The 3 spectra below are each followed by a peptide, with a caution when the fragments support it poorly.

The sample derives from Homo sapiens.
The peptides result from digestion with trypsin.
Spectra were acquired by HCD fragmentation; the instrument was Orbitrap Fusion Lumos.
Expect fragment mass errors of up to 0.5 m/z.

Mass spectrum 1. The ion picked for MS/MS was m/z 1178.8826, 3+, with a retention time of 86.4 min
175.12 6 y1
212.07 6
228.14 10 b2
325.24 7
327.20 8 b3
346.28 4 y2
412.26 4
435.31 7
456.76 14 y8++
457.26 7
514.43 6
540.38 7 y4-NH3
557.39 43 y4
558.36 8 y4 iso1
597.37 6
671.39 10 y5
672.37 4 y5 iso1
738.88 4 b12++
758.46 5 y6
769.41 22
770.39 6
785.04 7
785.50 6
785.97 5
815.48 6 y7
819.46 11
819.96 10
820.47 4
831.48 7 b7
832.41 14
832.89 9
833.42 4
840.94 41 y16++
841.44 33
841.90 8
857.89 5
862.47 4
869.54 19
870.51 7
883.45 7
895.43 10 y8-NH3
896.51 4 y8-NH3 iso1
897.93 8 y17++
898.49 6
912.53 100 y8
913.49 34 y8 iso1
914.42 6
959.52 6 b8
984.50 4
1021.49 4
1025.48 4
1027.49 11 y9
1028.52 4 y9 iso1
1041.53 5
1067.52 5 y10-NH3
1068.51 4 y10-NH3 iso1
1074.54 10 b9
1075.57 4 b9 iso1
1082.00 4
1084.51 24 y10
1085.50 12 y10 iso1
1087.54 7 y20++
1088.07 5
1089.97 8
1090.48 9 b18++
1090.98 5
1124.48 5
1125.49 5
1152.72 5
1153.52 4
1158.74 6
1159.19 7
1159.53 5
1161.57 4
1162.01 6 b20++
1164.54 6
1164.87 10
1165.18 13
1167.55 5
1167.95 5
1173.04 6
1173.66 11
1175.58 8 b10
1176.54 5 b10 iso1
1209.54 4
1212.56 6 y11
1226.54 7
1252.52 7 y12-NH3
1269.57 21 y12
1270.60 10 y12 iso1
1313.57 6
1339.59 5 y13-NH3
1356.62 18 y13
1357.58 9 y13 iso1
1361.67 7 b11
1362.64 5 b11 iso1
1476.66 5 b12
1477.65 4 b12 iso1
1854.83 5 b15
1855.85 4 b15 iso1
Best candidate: LNVFKNDQDTWDYTNPNLSGQGDPGSNPNK(carb)R
ID confidence: 0.90
Modified residues: carbamylation on K30
Precursor mass error: +1.8 ppm
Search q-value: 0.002
From protein: Heterogeneous nuclear ribonucleoprotein L (HNRNPL, P14866)

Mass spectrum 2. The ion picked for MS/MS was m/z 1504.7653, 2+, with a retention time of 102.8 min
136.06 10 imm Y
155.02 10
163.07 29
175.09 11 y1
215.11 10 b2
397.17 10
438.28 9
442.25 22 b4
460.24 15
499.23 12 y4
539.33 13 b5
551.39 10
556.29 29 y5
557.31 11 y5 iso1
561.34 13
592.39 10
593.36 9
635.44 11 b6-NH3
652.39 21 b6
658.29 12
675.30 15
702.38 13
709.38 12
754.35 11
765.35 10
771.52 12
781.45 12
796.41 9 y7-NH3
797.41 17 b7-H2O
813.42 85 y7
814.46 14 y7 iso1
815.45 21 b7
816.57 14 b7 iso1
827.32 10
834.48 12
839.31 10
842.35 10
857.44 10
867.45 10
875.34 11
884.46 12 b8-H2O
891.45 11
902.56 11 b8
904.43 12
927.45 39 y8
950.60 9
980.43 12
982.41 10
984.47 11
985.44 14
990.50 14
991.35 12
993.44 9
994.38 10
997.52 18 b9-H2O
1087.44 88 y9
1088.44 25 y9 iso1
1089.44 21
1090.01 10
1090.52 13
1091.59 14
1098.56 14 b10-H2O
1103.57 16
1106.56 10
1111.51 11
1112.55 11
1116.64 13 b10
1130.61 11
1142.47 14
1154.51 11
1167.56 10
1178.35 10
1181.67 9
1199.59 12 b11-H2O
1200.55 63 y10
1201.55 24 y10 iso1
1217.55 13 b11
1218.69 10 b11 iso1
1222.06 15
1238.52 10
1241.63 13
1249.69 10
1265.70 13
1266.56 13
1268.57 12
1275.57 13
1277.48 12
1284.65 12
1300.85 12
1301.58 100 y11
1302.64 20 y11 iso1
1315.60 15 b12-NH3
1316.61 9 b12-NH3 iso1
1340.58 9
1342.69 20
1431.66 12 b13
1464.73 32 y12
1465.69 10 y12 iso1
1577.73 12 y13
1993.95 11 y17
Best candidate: TILNPIYSITTDVLYTIC(cam)NPC(cam)GPVQR
ID confidence: 0.99
Modified residues: carbamidomethylation on C18 and carbamidomethylation on C21
Precursor mass error: +0.4 ppm
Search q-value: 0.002
From protein: Heterogeneous nuclear ribonucleoprotein L (HNRNPL, P14866)

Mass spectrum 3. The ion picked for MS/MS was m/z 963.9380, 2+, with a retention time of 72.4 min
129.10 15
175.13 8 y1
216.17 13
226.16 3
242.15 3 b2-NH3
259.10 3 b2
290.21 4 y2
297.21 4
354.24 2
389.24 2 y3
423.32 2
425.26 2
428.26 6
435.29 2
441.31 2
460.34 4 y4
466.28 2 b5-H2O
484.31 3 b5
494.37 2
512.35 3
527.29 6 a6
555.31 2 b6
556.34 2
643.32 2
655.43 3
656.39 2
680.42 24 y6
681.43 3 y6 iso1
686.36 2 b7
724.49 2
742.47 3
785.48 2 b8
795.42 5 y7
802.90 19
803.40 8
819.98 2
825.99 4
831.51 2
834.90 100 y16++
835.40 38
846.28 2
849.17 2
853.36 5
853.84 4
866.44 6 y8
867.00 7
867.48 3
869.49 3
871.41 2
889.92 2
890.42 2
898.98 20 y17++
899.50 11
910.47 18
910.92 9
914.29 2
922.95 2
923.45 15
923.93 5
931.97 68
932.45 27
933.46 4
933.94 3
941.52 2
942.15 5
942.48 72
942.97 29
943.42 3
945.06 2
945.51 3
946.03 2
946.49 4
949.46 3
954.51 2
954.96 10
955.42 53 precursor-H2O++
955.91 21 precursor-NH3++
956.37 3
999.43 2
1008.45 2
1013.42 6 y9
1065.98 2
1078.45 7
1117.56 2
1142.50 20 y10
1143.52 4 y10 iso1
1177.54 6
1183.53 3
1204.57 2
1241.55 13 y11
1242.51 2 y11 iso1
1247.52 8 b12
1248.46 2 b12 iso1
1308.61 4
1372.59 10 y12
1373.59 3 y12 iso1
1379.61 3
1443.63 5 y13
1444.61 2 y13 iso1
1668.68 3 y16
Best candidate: (carb)-SKPGAAMVEM(ox)ADGYAVDR
ID confidence: 0.70